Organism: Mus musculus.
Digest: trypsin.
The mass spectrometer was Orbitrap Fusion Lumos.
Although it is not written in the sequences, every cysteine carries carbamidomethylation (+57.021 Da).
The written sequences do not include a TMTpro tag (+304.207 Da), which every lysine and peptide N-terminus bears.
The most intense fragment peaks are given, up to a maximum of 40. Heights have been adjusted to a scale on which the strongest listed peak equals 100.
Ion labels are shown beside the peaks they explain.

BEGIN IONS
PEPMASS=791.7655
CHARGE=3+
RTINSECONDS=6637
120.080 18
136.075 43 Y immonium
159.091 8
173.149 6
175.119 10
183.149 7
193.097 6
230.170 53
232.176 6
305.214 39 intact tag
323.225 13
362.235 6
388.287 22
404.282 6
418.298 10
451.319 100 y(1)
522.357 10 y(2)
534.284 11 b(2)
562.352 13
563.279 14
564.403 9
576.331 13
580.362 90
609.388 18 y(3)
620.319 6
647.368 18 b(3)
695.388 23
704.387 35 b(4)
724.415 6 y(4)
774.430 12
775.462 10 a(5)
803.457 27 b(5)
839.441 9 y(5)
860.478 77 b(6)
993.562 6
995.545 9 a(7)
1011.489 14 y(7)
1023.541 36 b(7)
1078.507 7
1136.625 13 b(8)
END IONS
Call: NDLGVGYLLLGDN[+0.9840]DSAK
Match probability: 99%
Lower-ranked matches: nothing close
Mods: deamidation on N13; Error: +1.1 ppm; Cleavages seen: 13 of 16; Residues whose order the peaks leave open: N1-D2, G11-D12